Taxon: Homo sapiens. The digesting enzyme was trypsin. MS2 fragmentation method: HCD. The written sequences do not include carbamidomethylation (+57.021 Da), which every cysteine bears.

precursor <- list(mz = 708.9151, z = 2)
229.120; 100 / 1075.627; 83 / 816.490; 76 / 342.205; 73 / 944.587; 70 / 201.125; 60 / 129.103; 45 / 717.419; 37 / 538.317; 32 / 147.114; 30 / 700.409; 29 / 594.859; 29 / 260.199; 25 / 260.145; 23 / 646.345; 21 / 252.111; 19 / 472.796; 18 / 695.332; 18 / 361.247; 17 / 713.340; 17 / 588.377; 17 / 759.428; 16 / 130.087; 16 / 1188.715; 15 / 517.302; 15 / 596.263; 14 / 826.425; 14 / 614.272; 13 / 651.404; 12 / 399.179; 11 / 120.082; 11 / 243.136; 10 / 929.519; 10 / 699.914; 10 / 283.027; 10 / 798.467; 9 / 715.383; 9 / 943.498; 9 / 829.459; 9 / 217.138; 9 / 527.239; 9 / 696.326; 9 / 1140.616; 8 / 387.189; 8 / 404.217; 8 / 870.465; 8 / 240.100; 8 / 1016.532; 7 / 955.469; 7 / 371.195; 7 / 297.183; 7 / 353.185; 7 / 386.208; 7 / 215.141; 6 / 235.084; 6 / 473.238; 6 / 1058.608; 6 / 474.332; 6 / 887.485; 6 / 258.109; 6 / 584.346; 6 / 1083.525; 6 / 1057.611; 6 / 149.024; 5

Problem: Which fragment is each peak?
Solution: 129.103 -> y1-H2O | 130.087 -> y1-NH3 | 147.114 -> y1 | 201.125 -> a2 | 215.141 -> internal-LT | 229.120 -> b2 | 260.145 -> internal-MK | 260.199 -> y2 | 342.205 -> b3 | 361.247 -> y3 | 472.796 -> y8(2+) | 474.332 -> y4 | 538.317 -> y9(2+) | 588.377 -> y5 | 594.859 -> y10(2+) | 651.404 -> y11(2+) | 699.914 -> prec-H2O(2+) | 700.409 -> b6 | 717.419 -> y6 | 816.490 -> y7 | 829.459 -> b7 | 943.498 -> b8 | 944.587 -> y8 | 1057.611 -> y9-H2O | 1058.608 -> y9-NH3 | 1075.627 -> y9 | 1140.616 -> b10-NH3 | 1188.715 -> y10

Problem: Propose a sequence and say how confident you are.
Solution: DLIMKVENLTLK
Chance of being right: 99%

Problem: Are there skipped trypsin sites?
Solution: Yes: after K5 (1 in all).

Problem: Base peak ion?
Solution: You are looking at b2 at m/z 229.120, which corresponds to the first 2 residues (DL), charge 1+.